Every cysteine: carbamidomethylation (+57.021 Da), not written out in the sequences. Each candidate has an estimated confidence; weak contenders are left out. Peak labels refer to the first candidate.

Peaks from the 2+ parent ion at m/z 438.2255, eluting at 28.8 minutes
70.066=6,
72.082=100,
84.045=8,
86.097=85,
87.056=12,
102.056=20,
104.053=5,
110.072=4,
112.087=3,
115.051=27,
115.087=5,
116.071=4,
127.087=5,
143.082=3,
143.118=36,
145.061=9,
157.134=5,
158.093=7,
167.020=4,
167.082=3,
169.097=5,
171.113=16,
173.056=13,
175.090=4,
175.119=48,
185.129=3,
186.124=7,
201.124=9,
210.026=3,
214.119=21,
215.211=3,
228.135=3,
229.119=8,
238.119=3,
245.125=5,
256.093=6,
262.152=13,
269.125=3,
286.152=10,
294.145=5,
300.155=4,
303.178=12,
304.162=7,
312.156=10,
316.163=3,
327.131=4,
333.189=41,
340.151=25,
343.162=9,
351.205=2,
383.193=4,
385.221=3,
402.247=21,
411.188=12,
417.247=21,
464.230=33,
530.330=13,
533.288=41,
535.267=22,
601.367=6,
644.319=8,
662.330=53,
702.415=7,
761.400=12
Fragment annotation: 72.082 -> imm(V) | 662.330 -> y5+ | 175.119 -> y1+ | 533.288 -> y4+ | 115.051 -> b1+ | 402.247 -> y3+ | 214.119 -> b2+ | 102.056 -> imm(E) | 303.178 -> y2+ | 87.056 -> a1+ | 761.400 -> y6+ | 286.152 -> y2-NH3+ | 201.124 -> int. VE-CO | 343.162 -> b3+ | 229.119 -> int. VE | 644.319 -> y5-H2O+ | 84.045 -> imm(E-H2O) | 186.124 -> a2+ | 158.093 -> y1-NH3+ | 104.053 -> imm(M) | 112.087 -> imm(R-NH3) | 385.221 -> y3-NH3+ | 228.135 -> int. VQ
Best candidate: (carb)-AVEMVQR - 90%
Modified residues: carbamylation on the N-terminus
Chemical formula: C35H62N12O12S
Precursor mass error: +3.8 ppm
Protein match: 2-isopropylmalate synthase (leuA, A0A0S4KRW5)
Location: 122-128
Species: Candidatus Nitrospira

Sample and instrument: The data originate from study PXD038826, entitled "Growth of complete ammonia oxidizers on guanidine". Taxonomy: Candidatus Nitrospira inopinata. Peptides were produced with trypsin as the protease. How were the spectra acquired? On Q Exactive HF, using HCD.